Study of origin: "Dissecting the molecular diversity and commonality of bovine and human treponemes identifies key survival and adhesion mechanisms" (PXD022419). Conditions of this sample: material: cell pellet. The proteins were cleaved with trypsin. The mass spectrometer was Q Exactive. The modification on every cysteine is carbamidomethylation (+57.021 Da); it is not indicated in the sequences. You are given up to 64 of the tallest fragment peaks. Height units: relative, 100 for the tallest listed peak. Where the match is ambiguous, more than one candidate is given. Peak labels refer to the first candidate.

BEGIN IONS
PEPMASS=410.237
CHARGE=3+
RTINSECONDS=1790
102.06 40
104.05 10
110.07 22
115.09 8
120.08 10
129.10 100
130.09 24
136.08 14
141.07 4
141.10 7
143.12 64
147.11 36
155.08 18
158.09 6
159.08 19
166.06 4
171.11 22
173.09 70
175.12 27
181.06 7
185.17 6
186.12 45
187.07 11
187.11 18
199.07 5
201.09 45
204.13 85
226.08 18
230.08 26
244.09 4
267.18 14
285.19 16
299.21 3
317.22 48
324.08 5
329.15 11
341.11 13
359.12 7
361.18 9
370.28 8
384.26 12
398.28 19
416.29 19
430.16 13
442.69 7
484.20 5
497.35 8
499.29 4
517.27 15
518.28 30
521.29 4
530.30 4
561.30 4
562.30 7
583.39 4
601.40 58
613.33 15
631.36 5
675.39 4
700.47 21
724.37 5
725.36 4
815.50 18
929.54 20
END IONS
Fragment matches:
147.11 → y1
204.13 → y2
317.22 → y3
416.29 → y4
601.40 → y6
700.47 → y7
815.50 → y8
929.54 → y9
171.11 → b2
129.10 → y1-H2O
130.09 → y1-NH3
186.12 → y2-H2O
187.11 → y2-NH3
299.21 → y3-H2O
398.28 → y4-H2O
521.29 → y10-NH3^2+
143.12 → a2
285.19 → int. VGK
329.15 → int. NDV
341.11 → int. END-H2O
359.12 → int. END
384.26 → int. VGKV
430.16 → int. AEND
102.06 → immonium E
Match: VAENDVGKVIGK
Posterior probability: 0.99
Modifications: none
Calculated monoisotopic mass: 1227.6823 Da
Explained intensity: 59%
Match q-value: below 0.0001
Observed mass: 1227.689 Da